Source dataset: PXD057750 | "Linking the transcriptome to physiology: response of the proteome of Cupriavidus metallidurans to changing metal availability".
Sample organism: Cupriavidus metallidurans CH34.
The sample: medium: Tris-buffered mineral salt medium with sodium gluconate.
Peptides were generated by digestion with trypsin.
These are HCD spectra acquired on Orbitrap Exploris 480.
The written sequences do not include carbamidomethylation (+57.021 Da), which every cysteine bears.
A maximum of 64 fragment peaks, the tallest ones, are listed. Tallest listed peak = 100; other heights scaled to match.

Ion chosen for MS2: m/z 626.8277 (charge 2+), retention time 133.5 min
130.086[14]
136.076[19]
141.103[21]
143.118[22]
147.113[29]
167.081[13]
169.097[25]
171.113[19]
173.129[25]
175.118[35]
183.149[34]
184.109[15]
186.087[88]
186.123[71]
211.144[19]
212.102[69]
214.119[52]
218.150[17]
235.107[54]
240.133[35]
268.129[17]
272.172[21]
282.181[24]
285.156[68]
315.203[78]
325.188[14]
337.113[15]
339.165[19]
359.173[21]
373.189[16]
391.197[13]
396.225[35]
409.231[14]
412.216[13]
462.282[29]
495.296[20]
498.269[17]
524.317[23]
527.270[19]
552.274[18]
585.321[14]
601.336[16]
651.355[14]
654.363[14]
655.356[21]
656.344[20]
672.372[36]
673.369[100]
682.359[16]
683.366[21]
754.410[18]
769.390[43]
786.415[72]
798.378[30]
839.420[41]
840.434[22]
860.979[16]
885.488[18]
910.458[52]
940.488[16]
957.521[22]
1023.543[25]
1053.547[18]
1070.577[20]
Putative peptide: QTLAGMLEHPR
ID confidence: 99%
Runners-up: n/a
Theoretical neutral mass: 1251.6394 Da
Error: +1.2 ppm
Matched intensity: 22%
Cleavages seen: 7 of 10
Taxon: Cupriavidus metallidurans
Neutral mass: 1251.641 Da
Specificity: one end was not made by the enzyme
Residues whose order the peaks leave open: Q1-T2, G5-M6, L7-E8
What each peak is:
130.086[14] = ?
136.076[19] = ?
141.103[21] = ?
143.118[22] = ?
147.113[29] = ?
167.081[13] = ?
169.097[25] = ?
171.113[19] = ?
173.129[25] = ?
175.118[35] = y(1)
183.149[34] = ?
184.109[15] = ?
186.087[88] = ?
186.123[71] = ?
211.144[19] = ?
212.102[69] = b(2)-H2O
214.119[52] = ?
218.150[17] = ?
235.107[54] = ?
240.133[35] = ?
268.129[17] = ?
272.172[21] = y(2)
282.181[24] = ?
285.156[68] = ?
315.203[78] = a(3)
325.188[14] = b(3)-H2O
337.113[15] = ?
339.165[19] = ?
359.173[21] = ?
373.189[16] = int. LAGM
391.197[13] = ?
396.225[35] = b(4)-H2O
409.231[14] = y(3)
412.216[13] = ?
462.282[29] = ?
495.296[20] = ?
498.269[17] = ?
524.317[23] = ?
527.270[19] = ?
552.274[18] = ?
585.321[14] = ?
601.336[16] = ?
651.355[14] = y(5)
654.363[14] = ?
655.356[21] = ?
656.344[20] = ?
672.372[36] = ?
673.369[100] = ?
682.359[16] = ?
683.366[21] = ?
754.410[18] = ?
769.390[43] = ?
786.415[72] = ?
798.378[30] = ?
839.420[41] = y(7)
840.434[22] = ?
860.979[16] = ?
885.488[18] = ?
910.458[52] = y(8)
940.488[16] = ?
957.521[22] = ?
1023.543[25] = y(9)
1053.547[18] = ?
1070.577[20] = ?